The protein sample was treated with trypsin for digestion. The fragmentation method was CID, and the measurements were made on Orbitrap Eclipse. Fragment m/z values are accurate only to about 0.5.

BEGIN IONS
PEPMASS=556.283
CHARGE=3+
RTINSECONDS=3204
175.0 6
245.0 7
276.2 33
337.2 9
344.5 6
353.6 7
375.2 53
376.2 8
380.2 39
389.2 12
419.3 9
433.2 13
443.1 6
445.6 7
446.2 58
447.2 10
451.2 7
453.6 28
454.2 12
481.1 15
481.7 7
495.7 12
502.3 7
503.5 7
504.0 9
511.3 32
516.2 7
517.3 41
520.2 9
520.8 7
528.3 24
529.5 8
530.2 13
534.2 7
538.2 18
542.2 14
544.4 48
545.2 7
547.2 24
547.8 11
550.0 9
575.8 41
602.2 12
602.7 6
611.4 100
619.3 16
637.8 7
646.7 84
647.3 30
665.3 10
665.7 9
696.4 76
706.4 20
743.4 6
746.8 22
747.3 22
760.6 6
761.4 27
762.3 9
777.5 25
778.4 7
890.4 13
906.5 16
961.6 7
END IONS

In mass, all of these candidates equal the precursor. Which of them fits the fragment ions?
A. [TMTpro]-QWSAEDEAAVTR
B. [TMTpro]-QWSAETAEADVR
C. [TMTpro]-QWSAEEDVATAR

Best fit: A

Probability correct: 99%
Peak annotations:
| m/z | ion |
|---|---|
| 175.0 | y1 |
| 276.2 | y2 |
| 375.2 | y3 |
| 446.2 | y4 |
| 517.3 | y5 |
| 761.4 | y7 |
| 890.4 | y8 |
| 445.6 | y8^2 |
| 961.6 | y9 |
| 481.1 | y9^2 |
| 433.2 | b1 |
| 619.3 | b2 |
| 706.4 | b3 |
| 777.5 | b4 |
| 906.5 | b5 |
| 511.3 | b6^2 |
| 575.8 | b7^2 |
| 611.4 | b8^2 |
| 646.7 | b9^2 |
| 696.4 | b10^2 |
| 746.8 | b11^2 |
| 743.4 | y7-H2O |
| 502.3 | b6-H2O^2 |
| 637.8 | b9-H2O^2 |
| 602.2 | b8-H2O^2 or b2-NH3 |
| 376.2 | y3 iso1 |
| 447.2 | y4 iso1 |
| 762.3 | y7 iso1 |
| 778.4 | b4 iso1 |